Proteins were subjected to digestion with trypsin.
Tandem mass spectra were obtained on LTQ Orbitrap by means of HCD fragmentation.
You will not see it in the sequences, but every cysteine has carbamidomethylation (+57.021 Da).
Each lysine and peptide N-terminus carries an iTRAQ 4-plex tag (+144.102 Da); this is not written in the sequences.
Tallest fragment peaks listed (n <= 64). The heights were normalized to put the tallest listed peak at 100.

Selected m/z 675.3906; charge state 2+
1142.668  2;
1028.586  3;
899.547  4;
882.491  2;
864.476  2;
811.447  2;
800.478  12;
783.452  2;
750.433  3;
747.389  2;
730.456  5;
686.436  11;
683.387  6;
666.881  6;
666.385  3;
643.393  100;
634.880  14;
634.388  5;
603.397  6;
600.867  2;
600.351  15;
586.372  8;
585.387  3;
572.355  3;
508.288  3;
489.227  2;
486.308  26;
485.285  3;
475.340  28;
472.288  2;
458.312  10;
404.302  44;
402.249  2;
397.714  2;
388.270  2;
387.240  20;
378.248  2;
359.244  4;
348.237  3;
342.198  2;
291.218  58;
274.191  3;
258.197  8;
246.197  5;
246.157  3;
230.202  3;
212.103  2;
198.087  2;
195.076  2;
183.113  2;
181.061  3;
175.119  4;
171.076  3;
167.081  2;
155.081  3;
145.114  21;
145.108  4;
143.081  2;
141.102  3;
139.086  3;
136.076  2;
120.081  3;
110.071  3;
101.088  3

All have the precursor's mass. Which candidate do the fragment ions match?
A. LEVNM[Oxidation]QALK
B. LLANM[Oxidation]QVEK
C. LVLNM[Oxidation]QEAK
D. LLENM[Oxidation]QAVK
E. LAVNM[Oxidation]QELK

Answer: A
Matched b and y ions per candidate: 11 for A, 3 for B, 2 for C, 2 for D and 3 for E.

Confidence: 99%
Annotated peaks:
230.202,a1
258.197,b1
274.191,y1-NH3
291.218,y1
359.244,a2
387.240,b2
404.302,y2
458.312,a3
475.340,y3
486.308,b3
572.355,a4
585.387,y4-H2O
586.372,y4-NH3
600.351,b4
603.397,y4
643.393,precursor-CH4SO++
666.385,precursor-H2O++
666.881,precursor-NH3++
683.387,b5-CH4SO
686.436,y5-CH4SO
747.389,b5
750.433,y5
800.478,y6-CH4SO
811.447,b6-CH4SO
864.476,y6
882.491,b7-CH4SO
899.547,y7-CH4SO
1028.586,y8-CH4SO